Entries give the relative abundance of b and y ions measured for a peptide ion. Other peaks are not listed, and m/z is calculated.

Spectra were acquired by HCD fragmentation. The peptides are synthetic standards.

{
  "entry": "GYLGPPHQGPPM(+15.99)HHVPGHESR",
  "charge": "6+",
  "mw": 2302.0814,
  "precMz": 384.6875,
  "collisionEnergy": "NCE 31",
  "m_z": [682.327, 175.119, 341.667, 391.194, 391.198, 391.201, 221.092, 262.151, 605.953, 352.509, 293.141, 264.630, 585.274, 433.872, 791.371, 459.731, 650.304, 781.395, 306.823, 573.602, 698.831, 508.238, 485.230, 488.250, 425.714, 681.320],
  "height": [100, 84, 79, 60, 60, 60, 53, 39, 32, 28, 25, 23, 18, 17, 15, 15, 14, 11, 10, 9, 8, 7, 5, 3, 3, 1],
  "label": ["y6", "y1", "y6^2", "y3", "b4", "y7^2", "b2", "y2", "y16^3", "y9^3", "y5^2", "y4^2", "y5", "y11^3", "y14^2", "y8^2", "y11^2", "y7", "y8^3", "y15^3", "y12^2", "b14^3", "y13^3", "b5", "b8^2", "b19^3"]
}

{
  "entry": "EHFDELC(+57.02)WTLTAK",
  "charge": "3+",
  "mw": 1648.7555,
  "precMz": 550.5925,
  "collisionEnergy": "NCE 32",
  "m_z": [533.329, 658.247, 719.409, 319.198, 267.109, 771.331, 432.282, 879.439, 147.113, 218.150, 529.204, 414.177, 931.361, 440.223, 329.627, 360.208, 386.169, 267.168, 466.184, 1236.593, 1331.573, 559.224, 1117.441],
  "height": [100, 87, 74, 56, 43, 42, 37, 33, 31, 29, 29, 21, 17, 8, 4, 3, 2, 2, 1, 1, 1, 1, 1],
  "label": ["y5", "b5", "y6", "y3", "b2", "b6", "y4", "y7", "y1", "y2", "b4", "b3", "b7", "y7^2", "b5^2", "y6^2", "b6^2", "y5^2", "b7^2", "y10", "b10", "b8^2", "b8"]
}

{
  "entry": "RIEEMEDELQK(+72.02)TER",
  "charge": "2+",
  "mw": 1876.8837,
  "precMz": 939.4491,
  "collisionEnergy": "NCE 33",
  "m_z": [903.388, 175.119, 975.511, 1273.573, 528.278, 846.468, 788.361, 1032.430, 1145.514, 1721.790, 1350.621, 1608.706, 1479.663, 399.235],
  "height": [100, 89, 84, 44, 35, 32, 31, 31, 29, 29, 28, 27, 27, 22],
  "label": ["b7", "y1", "y7", "b10", "b4", "y6", "b6", "b8", "b9", "y13", "y10", "y12", "y11", "b3"]
}

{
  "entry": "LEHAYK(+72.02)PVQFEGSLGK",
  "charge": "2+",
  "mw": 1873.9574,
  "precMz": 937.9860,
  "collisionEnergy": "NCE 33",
  "m_z": [1061.563, 380.193, 814.409, 451.230, 204.134, 1424.742, 1261.679, 614.293, 461.272, 737.383, 1495.779, 147.113, 816.923, 865.441, 590.314, 317.218, 1138.589, 404.250, 1010.531, 1285.658, 243.134],
  "height": [100, 69, 58, 52, 34, 29, 28, 27, 23, 22, 21, 15, 13, 11, 10, 9, 8, 7, 6, 6, 5],
  "label": ["y10", "b3", "b6", "b4", "y2", "y12", "y11", "b5", "y5", "y7", "y13", "y1", "y14^2", "y8", "y6", "y3", "b9", "y4", "b8", "b10", "b2"]
}

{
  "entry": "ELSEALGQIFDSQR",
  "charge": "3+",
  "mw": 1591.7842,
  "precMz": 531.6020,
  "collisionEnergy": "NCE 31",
  "m_z": [652.305, 505.237, 390.210, 765.389, 950.469, 175.119, 530.246, 643.330, 383.198, 828.410, 941.494, 893.448, 326.656, 1063.553, 330.166, 253.122, 459.209],
  "height": [100, 60, 55, 38, 18, 18, 8, 6, 6, 4, 3, 3, 2, 1, 1, 1, 1],
  "label": ["y5", "y4", "y3", "y6", "y8", "y1", "b5", "b6", "y6^2", "b8", "b9", "y7", "y5^2", "y9", "b3", "y4^2", "b4"]
}

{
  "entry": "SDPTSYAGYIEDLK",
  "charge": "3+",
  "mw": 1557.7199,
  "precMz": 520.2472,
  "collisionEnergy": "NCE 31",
  "m_z": [617.350, 504.266, 260.197, 203.066, 147.113, 837.435, 375.224, 780.414, 651.262, 908.472, 309.179, 779.321, 488.199, 390.711, 1158.568, 401.167, 942.384, 1071.536, 1259.615, 678.838, 630.311],
  "height": [100, 96, 86, 72, 70, 48, 36, 18, 16, 14, 14, 14, 12, 8, 6, 6, 4, 3, 3, 3, 1],
  "label": ["y5", "y4", "y2", "b2", "y1", "y7", "y3", "y6", "b6", "y8", "y5^2", "b8", "b5", "y6^2", "y10", "b4", "b9", "y9", "y11", "y12^2", "y11^2"]
}

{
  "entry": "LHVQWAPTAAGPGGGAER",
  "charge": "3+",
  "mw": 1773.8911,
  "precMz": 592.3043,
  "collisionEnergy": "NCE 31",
  "m_z": [643.316, 700.337, 322.162, 546.263, 735.394, 489.242, 467.251, 175.119, 251.150, 1004.531, 664.357, 368.200, 350.219, 1040.512, 842.411, 432.220, 943.459, 478.277, 672.346, 520.760, 350.672, 538.288, 1132.590, 375.199, 831.411, 933.494, 566.799, 421.709, 1111.549, 332.682, 800.897, 304.162],
  "height": [100, 87, 84, 60, 52, 42, 40, 38, 24, 22, 19, 16, 13, 12, 12, 10, 10, 9, 8, 7, 7, 6, 6, 5, 4, 4, 2, 2, 1, 1, 1, 1],
  "label": ["y7", "y8", "y7^2", "y6", "b6", "y5", "b8^2", "y1", "b2", "b9", "b5", "b6^2", "b3", "y12", "y10", "y4", "y11", "b4", "b14^2", "y12^2", "y8^2", "b10^2", "b11", "y3", "y17^2", "b8", "b11^2", "y10^2", "y13", "b5^2", "b17^2", "y2"]
}

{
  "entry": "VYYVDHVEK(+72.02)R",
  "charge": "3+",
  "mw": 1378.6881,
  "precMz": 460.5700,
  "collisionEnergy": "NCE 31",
  "m_z": [559.285, 855.432, 428.220, 640.817, 504.278, 603.346, 740.405, 370.706, 477.754, 263.139, 175.119, 375.235, 954.500, 777.357, 603.295, 426.202, 302.177, 1117.564],
  "height": [100, 37, 35, 31, 26, 25, 23, 22, 22, 21, 19, 17, 11, 4, 2, 2, 1, 1],
  "label": ["y8^2", "y6", "y6^2", "y9^2", "y3", "y4", "y5", "y5^2", "y7^2", "b2", "y1", "y2", "y7", "b6", "b9^2", "b3", "y4^2", "y8"]
}

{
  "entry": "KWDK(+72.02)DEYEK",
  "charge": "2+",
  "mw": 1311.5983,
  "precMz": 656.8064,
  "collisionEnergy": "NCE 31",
  "m_z": [147.113, 1184.511, 998.431, 568.261, 439.219, 883.404, 276.155, 683.288, 874.394, 430.208, 745.352, 1037.457, 315.182, 1166.500, 630.325, 592.759, 519.232, 437.701],
  "height": [100, 64, 48, 37, 28, 28, 27, 26, 24, 19, 18, 16, 13, 10, 5, 3, 2, 1],
  "label": ["y1", "y8", "y7", "y4", "y3", "y6", "y2", "y5", "b6", "b3", "b5", "b7", "b2", "b8", "b4", "y8^2", "b7^2", "b6^2"]
}

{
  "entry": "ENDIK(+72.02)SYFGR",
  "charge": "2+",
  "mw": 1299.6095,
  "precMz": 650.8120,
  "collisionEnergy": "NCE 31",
  "m_z": [829.420, 629.304, 359.120, 379.209, 542.272, 232.140, 942.504, 1057.531, 175.119, 244.093, 415.214, 471.756, 672.320, 472.204, 759.352, 1171.574, 1126.505, 535.245, 1069.484],
  "height": [100, 84, 30, 22, 22, 22, 21, 18, 17, 13, 7, 3, 2, 2, 1, 1, 1, 1, 1],
  "label": ["y6", "y5", "b3", "y3", "y4", "y2", "y7", "y8", "y1", "b2", "y6^2", "y7^2", "b5", "b4", "b6", "y9", "b9", "b8^2", "b8"]
}